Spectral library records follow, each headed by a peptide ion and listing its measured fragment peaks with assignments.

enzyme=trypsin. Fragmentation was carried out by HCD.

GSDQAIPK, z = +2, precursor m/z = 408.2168
-----
72.044 , 117
84.080 , 143 imm(K-NH3)
86.096 , 199 imm(L/I)
99.055 , 66
104.016 , 47
117.065 , 96 a2
127.050 , 42 b2-H2O
129.102 , 239 y1-H2O
130.086 , 120 y1-NH3
133.060 , 59
136.075 , 110
145.060 , 117 b2
147.112 , 286 y1
158.092 , 44
175.119 , 232
187.143 , 105
197.129 , 44
201.123 , 59
207.013 , 40
215.139 , 57
224.041 , 269
226.119 , 48
226.155 , 140 y2-H2O
242.076 , 68 b3-H2O
244.092 , 81 internal-DQ
244.136 , 48
244.165 , 1000 y2
262.139 , 164
315.130 , 223 internal-DQA
357.251 , 75 y3
424.146 , 43
428.285 , 59 y4
432.246 , 42
441.176 , 63 b5-H2O
539.323 , 46 y5-NH3
556.344 , 41 y5
588.298 , 79
592.278 , 247
603.324 , 105
671.378 , 89 y6
-----
Match confidence: 99%

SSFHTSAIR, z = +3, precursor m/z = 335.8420
-----
84.080 , 151
86.096 , 1000 imm(L/I)
102.055 , 74
104.052 , 101
110.071 , 756 imm(H)
120.080 , 131 imm(F)
129.102 , 313
130.086 , 254
136.075 , 288
147.076 , 145 a2
147.112 , 316
156.076 , 89
157.133 , 72
158.092 , 92 y1-NH3
175.118 , 336 y1
207.112 , 186
212.102 , 370
244.165 , 146
246.181 , 108
253.093 , 151
264.033 , 115
268.109 , 75
285.134 , 169 internal-FH
294.148 , 79 a3
306.119 , 123
324.130 , 262
325.186 , 318
333.688 , 313 y6-H2O^2+
342.693 , 149 y6^2+
407.228 , 86 y7-H2O^2+
446.271 , 225 y4
535.225 , 237
538.280 , 221
547.319 , 468 y5
557.307 , 115
558.320 , 83
570.361 , 271
620.315 , 138
648.310 , 214
684.381 , 85 y6
-----
Match confidence: 99%